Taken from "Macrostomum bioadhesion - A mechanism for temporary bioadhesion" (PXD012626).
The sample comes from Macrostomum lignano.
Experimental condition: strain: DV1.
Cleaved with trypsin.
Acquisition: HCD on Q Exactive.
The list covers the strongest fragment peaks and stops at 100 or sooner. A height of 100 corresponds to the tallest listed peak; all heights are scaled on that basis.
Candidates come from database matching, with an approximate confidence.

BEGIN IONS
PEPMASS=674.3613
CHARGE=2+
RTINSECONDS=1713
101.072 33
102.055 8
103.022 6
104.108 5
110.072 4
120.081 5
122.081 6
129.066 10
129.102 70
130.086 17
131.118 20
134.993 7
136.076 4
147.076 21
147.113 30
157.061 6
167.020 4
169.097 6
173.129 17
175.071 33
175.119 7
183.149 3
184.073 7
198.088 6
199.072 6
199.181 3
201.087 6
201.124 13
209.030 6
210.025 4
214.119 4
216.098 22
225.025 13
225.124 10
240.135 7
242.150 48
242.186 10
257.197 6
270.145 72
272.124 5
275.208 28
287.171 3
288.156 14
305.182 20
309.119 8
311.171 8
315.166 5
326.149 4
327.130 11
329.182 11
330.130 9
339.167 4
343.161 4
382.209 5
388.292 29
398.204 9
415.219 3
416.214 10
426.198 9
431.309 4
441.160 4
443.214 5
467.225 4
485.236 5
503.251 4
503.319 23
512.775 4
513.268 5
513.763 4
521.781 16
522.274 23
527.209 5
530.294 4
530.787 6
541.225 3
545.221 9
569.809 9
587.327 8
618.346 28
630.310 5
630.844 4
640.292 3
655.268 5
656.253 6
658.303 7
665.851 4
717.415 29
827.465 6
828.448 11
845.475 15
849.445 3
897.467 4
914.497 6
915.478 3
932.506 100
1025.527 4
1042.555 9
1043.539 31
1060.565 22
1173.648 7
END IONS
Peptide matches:
1) SSLQSQVDDLKK (99%)
Mods: none | Mass error: +2.9 ppm | Intensity explained: 74% | Bonds covered: 11 of 11 | Observed mass: 1346.708 Da | Residues whose order the peaks leave open: none
Annotated peaks:
  101.072 imm(Q)
  129.102 y1-H2O
  130.086 y1-NH3
  147.076 a2
  147.113 y1
  157.061 b2-H2O
  173.129 SL-CO internal
  175.071 b2
  198.088 QS-H2O internal
  201.124 SL internal
  216.098 QS internal
  242.150 LQ internal
  242.186 LK internal
  257.197 y2-H2O
  270.145 b3-H2O
  275.208 y2
  288.156 b3
  311.171 SLQ-H2O internal
  315.166 SQV internal
  329.182 SLQ internal
  330.130 VDD internal
  343.161 QVD internal
  388.292 y3
  398.204 b4-H2O
  416.214 b4
  443.214 VDDL internal
  485.236 b5-H2O
  503.251 b5
  503.319 y4
  521.781 y9-H2O 2+
  522.274 y9-NH3 2+
  530.787 y9 2+
  587.327 y10 2+
  618.346 y5
  630.844 y11 2+
  665.851 p-NH3 2+
  717.415 y6
  827.465 y7-H2O
  828.448 y7-NH3
  845.475 y7
  914.497 y8-H2O
  915.478 y8-NH3
  932.506 y8
  1042.555 y9-H2O
  1043.539 y9-NH3
  1060.565 y9
  1173.648 y10